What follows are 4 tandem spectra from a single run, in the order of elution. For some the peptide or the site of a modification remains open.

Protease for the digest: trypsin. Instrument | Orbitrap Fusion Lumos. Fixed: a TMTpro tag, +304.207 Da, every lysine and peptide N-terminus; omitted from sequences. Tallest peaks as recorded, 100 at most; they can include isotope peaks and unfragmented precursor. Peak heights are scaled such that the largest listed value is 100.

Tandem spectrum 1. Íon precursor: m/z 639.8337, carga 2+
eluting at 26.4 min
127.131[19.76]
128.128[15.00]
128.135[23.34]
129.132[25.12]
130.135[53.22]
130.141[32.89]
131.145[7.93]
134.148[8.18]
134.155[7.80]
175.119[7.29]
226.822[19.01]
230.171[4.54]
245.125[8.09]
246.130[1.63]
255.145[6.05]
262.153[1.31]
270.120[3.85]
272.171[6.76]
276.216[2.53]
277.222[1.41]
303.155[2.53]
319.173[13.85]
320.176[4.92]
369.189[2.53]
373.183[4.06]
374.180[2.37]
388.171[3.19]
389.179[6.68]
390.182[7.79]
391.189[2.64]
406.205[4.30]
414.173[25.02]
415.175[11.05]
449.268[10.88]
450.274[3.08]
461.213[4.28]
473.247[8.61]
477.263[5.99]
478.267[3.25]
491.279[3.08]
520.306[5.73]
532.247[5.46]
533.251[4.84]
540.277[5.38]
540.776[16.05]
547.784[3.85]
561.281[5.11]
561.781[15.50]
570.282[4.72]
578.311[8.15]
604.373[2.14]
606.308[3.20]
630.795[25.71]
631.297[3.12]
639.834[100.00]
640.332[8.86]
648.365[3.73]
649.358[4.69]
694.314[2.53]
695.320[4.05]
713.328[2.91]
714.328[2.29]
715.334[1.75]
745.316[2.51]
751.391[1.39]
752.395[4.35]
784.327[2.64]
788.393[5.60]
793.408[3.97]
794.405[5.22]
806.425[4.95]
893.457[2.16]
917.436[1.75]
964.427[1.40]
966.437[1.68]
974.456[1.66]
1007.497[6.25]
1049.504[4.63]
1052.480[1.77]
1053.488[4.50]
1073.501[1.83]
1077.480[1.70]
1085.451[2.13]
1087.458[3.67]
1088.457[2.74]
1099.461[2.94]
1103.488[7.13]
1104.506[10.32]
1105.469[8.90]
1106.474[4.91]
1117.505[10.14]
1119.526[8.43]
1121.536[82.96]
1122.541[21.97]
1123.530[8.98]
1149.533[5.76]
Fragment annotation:
y1: 175.119
y2: 272.171
y4: 473.247
y7: 788.393
y8: 917.436
b2: 491.279
b5: 806.425
b6: 893.457
b7: 1007.497
y2-NH3: 255.145
y3-NH3: 369.189
prec++: 639.834
tag reporter: 127.131
tag reporter: 128.128
tag reporter: 128.135
tag reporter: 129.132
tag reporter: 130.135
tag reporter: 130.141
tag reporter: 131.145
tag reporter: 134.148
tag reporter: 134.155
prec++ M+1: 640.332
First choice: GQ(+0.98)VSESNPR
Assignment confidence: 0.80
Lower-ranked matches: another sequence or form (confidence 0.20)

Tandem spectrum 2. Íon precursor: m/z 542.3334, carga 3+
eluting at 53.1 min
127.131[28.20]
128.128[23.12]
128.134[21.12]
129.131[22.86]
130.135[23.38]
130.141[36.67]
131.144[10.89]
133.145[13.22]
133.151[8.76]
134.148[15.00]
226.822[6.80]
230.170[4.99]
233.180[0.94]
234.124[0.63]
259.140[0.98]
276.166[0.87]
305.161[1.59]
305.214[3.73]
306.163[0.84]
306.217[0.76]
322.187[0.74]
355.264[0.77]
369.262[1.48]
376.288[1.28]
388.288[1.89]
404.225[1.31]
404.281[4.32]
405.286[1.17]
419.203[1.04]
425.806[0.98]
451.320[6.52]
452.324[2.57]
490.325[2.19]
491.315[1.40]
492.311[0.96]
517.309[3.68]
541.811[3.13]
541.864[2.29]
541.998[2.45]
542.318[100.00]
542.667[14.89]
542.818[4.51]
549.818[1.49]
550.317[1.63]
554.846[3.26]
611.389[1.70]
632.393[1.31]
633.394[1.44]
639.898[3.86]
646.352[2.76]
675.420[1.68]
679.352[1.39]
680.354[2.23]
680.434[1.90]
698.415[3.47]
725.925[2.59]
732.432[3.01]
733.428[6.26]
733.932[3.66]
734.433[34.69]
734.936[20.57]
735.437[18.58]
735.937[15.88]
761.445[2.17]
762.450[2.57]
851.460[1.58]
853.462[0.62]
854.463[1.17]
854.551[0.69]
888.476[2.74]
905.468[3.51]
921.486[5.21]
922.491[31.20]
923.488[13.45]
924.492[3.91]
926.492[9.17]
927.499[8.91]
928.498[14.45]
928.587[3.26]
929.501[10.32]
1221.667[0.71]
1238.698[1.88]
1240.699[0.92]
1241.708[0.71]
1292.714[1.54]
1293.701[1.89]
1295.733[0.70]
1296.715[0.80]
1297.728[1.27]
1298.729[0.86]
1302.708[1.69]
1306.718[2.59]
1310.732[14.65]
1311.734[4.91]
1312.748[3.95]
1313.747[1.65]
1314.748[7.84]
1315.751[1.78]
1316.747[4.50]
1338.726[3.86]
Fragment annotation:
y2: 276.166
y4: 404.225
y5: 517.309
y6: 646.352
y8: 888.476
b1++: 369.262
b2++: 425.806
b3++: 490.325
b4++: 554.846
b5++: 611.389
b6++: 639.898
b7++: 675.420
y2-NH3: 259.140
intact tag: 305.214
tag reporter: 127.131
tag reporter: 128.128
tag reporter: 128.134
tag reporter: 129.131
tag reporter: 130.135
tag reporter: 130.141
tag reporter: 131.144
tag reporter: 133.145
tag reporter: 133.151
tag reporter: 134.148
intact tag M+1: 306.217
First choice: KLQ(+0.98)ELGATR
Assignment confidence: 0.90

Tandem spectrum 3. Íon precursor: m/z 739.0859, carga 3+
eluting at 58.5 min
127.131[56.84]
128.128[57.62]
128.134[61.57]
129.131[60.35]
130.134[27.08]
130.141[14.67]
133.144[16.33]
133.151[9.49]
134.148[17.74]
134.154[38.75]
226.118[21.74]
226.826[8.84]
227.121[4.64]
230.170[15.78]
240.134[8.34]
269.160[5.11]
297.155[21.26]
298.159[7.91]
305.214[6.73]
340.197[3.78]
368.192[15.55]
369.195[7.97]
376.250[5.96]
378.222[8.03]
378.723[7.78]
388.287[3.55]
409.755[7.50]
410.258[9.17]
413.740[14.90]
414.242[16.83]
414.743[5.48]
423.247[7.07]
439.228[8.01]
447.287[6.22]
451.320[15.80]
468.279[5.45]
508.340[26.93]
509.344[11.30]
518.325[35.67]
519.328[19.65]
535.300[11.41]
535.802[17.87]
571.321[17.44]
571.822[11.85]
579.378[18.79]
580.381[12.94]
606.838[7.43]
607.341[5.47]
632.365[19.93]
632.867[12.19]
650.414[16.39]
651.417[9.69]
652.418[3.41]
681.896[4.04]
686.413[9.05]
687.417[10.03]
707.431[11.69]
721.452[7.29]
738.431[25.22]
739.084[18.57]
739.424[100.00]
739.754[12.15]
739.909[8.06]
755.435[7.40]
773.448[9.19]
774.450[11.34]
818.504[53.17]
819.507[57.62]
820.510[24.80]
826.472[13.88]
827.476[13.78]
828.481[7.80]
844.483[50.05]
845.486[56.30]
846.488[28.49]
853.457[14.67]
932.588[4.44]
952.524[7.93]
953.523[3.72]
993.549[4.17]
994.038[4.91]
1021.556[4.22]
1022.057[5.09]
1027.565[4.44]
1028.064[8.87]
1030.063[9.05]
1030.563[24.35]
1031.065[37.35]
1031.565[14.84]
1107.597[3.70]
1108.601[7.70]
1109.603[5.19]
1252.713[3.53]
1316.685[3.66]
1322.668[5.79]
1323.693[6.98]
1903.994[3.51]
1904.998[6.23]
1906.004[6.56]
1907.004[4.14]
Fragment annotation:
y1: 451.320
y5: 853.457
y6: 952.524
y9+++: 439.228
b1: 468.279
b5++: 632.365
b6++: 681.896
prec+++: 739.084
intact tag: 305.214
tag reporter: 127.131
tag reporter: 128.128
tag reporter: 128.134
tag reporter: 129.131
tag reporter: 130.134
tag reporter: 130.141
tag reporter: 133.144
tag reporter: 133.151
tag reporter: 134.148
tag reporter: 134.154
b5++ M+1: 632.867
y6 M+1: 953.523
First choice: YKFTDVN(+0.98)GETK
Assignment confidence: 0.70
Lower-ranked matches: another sequence or form (confidence 0.30)

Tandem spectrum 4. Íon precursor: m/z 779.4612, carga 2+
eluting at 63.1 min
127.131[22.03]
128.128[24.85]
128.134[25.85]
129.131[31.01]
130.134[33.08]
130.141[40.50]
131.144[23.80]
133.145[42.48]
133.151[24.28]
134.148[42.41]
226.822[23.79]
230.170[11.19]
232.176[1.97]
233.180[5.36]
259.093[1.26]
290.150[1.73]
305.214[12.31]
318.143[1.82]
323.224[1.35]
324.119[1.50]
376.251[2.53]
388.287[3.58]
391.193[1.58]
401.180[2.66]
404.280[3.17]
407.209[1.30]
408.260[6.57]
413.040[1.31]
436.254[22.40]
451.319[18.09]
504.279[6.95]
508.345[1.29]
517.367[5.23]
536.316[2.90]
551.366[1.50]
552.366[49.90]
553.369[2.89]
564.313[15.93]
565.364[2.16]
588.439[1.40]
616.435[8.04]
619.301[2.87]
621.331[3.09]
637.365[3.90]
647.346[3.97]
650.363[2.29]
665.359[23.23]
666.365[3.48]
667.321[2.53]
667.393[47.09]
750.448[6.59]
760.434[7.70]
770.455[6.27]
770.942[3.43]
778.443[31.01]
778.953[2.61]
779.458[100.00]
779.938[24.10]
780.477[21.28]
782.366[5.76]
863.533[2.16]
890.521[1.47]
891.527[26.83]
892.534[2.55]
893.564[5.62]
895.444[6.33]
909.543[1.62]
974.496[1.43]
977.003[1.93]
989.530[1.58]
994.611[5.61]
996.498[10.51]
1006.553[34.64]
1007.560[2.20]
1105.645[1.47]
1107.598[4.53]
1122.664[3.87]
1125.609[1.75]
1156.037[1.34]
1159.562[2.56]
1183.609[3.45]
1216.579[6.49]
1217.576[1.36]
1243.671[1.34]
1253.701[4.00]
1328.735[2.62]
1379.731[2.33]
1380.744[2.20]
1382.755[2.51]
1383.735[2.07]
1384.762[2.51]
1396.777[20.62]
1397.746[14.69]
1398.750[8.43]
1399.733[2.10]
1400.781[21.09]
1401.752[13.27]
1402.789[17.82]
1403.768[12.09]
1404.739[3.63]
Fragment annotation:
y1: 451.319
y2: 552.366
y3: 667.393
y5: 893.564
y6: 994.611
y7: 1122.664
b1: 436.254
b2: 564.313
b3: 665.359
b5: 891.527
b6: 1006.553
b7: 1107.598
y3-NH3: 650.363
y7-NH3: 1105.645
b3-H2O: 647.346
b4-H2O: 760.434
b6-NH3: 989.530
a1: 408.260
a2: 536.316
a3: 637.365
a5: 863.533
prec-H2O++: 770.455
prec-NH3++: 770.942
prec++: 779.458
intact tag: 305.214
tag reporter: 127.131
tag reporter: 128.128
tag reporter: 128.134
tag reporter: 129.131
tag reporter: 130.134
tag reporter: 130.141
tag reporter: 131.144
tag reporter: 133.145
tag reporter: 133.151
tag reporter: 134.148
y2 M+1: 553.369
b3 M+1: 666.365
b5 M+1: 892.534
b6 M+1: 1007.560
First choice: MQTIIN(+0.98)TK
Assignment confidence: 0.99